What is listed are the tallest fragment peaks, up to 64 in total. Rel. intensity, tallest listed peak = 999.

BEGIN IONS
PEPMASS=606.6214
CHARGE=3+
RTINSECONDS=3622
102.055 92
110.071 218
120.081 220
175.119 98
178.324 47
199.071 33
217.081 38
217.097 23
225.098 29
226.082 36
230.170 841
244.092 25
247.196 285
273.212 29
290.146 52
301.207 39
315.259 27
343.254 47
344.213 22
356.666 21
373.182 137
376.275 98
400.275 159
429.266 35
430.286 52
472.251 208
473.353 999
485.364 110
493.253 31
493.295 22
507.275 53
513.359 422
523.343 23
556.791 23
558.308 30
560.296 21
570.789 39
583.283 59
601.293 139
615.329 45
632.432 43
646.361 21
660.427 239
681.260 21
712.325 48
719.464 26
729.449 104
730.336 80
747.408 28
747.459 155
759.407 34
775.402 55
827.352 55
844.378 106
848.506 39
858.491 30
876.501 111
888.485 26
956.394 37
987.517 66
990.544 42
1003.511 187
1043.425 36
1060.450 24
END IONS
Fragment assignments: 175.119 [y1], 290.146 [y2], 343.254 [b1], 400.275 [b2], 513.359 [b3], 660.427 [b4], 747.459 [b5], 876.501 [b6], 990.544 [b7], 373.182 [y3-H3PO4], 472.251 [y4-H3PO4], 601.293 [y5-H3PO4], 681.260 [y5-H2O], 730.336 [y6-H3PO4], 844.378 [y7-H3PO4], 1060.450 [y9-H3PO4], 729.449 [b5-H2O], 858.491 [b6-H2O], 315.259 [a1], 485.364 [a3], 632.432 [a4], 719.464 [a5], 848.506 [a6], 102.055 [imm E], 120.081 [imm F], 230.170 [intact tag]
Suggested sequence: [+229.1629]-IGIFSENEEVT[+79.9663]DR
Confidence: confident, 99%
Calculated monoisotopic mass: 1816.8447 Da
Precursor error: -1.3 ppm
Bonds covered: 9 of 12
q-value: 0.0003
Source protein: Sarcoplasmic/endoplasmic reticulum calcium ATPase 1 (Atp2a1, Q8R429)
Taxon: Mus musculus
Order not fixed by the main ion series: E8-T11

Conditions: Taxon: Mus musculus. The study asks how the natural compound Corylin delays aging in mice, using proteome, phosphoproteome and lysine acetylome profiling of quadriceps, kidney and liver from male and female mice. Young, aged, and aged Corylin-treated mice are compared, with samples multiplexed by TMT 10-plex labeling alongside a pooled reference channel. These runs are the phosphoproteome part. The sample: strain: C57BL/6J; material: quadriceps muscle; extract: TiO2 phosphopeptide enrichment (acetyl-lysine flow-through); sex: female; mixed groups: young, aged, aged + Corylin, pooled reference. Proteins were subjected to digestion with trypsin. The peptides were measured on Orbitrap Fusion Lumos.